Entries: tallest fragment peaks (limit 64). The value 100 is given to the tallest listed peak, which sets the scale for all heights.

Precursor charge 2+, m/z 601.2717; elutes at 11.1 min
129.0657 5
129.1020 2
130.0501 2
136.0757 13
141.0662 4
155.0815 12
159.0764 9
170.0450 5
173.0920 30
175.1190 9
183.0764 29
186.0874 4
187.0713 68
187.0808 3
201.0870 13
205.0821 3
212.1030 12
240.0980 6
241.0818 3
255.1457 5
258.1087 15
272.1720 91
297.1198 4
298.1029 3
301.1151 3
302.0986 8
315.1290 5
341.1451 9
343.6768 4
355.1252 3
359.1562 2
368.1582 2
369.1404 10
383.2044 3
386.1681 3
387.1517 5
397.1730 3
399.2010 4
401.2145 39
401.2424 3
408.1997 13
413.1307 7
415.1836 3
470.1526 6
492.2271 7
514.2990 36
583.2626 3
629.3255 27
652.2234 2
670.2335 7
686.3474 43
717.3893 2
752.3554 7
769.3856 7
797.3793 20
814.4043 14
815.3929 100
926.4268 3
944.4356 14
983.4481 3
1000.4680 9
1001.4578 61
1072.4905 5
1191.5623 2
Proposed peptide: EAGEQ(deam)GDIEPR (almost certain)
Modifications: deamidation on Q5 | Elemental formula: C48H76N14O22 | Precursor mass error: +2.5 ppm | Matched intensity: 81% | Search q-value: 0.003 | Measured neutral mass: 1200.529 Da
Fragment ions:
175.1190	y_1
272.1720	y_2
401.2145	y_3
514.2990	y_4
629.3255	y_5
686.3474	y_6
343.6768	y_6++
815.3929	y_7
408.1997	y_7++
944.4356	y_8
1001.4578	y_9
1072.4905	y_10
201.0870	b_2
258.1087	b_3
387.1517	b_4
255.1457	y_2-NH3
383.2044	y_3-H2O
797.3793	y_7-H2O
926.4268	y_8-H2O
983.4481	y_9-H2O
492.2271	y_9-H2O++
183.0764	b_2-H2O
240.0980	b_3-H2O
369.1404	b_4-H2O
670.2335	b_7-H2O
173.0920	a_2
359.1562	a_4
129.0657	int AG
159.0764	int GE-CO
187.0713	int GE
302.0986	int Q(deam)GD
415.1836	int Q(deam)GDI

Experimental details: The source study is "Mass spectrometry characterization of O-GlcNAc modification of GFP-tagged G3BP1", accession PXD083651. Organisms in this study: Homo sapiens and Rattus norvegicus. Sample details: strain: H9c2; material: cardiomyoblast cells, GFP-Trap eluate gel band; genotype: overexpression of human EGFP-G3BP1 (adenovirus); dose: MOI 50; time: 24 h after transduction; medium: DMEM with 10% fetal bovine serum; extract: GFP-Trap pull-down, in-gel trypsin digest; fraction: gel bands a-b (~79 kDa doublet). Cleaved with trypsin. Instrument: Orbitrap Fusion Lumos; fragmentation: HCD.